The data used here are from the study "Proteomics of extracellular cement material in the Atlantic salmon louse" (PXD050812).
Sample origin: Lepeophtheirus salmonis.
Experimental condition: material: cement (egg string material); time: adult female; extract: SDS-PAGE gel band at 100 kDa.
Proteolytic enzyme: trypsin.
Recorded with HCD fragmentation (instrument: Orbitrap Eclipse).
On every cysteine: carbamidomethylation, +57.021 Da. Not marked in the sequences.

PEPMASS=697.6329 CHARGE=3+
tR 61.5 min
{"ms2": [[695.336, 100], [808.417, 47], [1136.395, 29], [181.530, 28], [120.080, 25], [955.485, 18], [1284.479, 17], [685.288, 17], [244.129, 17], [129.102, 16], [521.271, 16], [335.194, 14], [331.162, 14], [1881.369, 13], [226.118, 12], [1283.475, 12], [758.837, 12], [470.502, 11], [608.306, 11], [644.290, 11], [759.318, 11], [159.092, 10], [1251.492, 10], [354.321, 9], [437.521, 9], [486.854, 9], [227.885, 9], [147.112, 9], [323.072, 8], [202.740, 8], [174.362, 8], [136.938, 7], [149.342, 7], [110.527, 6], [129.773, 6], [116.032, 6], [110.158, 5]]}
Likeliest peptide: DKSPSEDM[Oxidation]DDFISSWTSK
Estimated confidence: firm, 99%
Mods: oxidation on M8; Chemical formula: C88H131N21O36S; Explained intensity: 67%; Cleavages seen: 11 of 17
Peak annotations:
120.080 → imm(F)
129.102 → y(1)-H2O
147.112 → y(1)
159.092 → y(3)-H2O²⁺
226.118 → b(2)-H2O
244.129 → b(2)
331.162 → b(3)
335.194 → y(3)
521.271 → y(4)
608.306 → y(5)
644.290 → b(6)
695.336 → y(6)
759.318 → b(7)
808.417 → y(7)
955.485 → y(8)
1136.395 → b(10)
1283.475 → b(11)
1284.479 → b(11) iso1